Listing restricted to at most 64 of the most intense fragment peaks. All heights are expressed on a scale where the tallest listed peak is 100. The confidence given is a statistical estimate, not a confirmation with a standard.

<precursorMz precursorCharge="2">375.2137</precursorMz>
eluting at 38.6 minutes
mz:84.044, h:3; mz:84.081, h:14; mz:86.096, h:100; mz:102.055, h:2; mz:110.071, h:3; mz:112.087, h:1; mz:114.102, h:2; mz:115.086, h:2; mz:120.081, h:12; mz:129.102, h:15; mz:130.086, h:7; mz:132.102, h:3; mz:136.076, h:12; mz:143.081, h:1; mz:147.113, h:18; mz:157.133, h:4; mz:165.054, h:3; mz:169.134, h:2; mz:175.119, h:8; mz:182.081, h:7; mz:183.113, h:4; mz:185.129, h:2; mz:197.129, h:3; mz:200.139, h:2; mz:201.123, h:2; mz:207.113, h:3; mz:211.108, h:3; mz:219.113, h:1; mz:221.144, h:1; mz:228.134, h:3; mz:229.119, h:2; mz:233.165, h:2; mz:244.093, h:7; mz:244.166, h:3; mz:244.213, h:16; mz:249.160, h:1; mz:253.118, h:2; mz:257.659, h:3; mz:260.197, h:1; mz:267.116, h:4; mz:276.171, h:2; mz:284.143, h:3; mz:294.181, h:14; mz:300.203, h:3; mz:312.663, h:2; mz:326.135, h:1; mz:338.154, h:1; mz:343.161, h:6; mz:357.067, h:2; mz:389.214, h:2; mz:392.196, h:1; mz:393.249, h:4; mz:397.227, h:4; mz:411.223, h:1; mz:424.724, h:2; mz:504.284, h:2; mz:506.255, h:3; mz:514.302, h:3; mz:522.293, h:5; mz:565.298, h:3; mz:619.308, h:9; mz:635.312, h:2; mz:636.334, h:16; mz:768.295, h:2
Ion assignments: 84.081 is immonium K-NH3, 86.096 is immonium L/I, 120.081 is immonium F, 129.102 is y1-H2O, 130.086 is y1-NH3, 147.113 is y1, 157.133 is a2, 185.129 is b2, 219.113 is internal-AF, 244.166 is y2, 565.298 is y5, 619.308 is y6-NH3, 636.334 is y6
Best candidate: LAFSSPK
Estimated confidence: 0.55
Measured neutral mass: 748.413 Da

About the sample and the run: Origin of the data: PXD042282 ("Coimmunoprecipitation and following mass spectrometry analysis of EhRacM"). The sample material stems from Entamoeba histolytica HM-1:IMSS. Experimental condition: strain: HM-1:IMSS; material: trophozoites; genotype: empty vector (pEhEx-HA mock); treatment: DSP crosslinking; medium: BIS medium; extract: anti-HA co-immunoprecipitation eluate. The enzyme used for digestion was trypsin. Measurements were performed with Orbitrap Fusion Lumos as the instrument.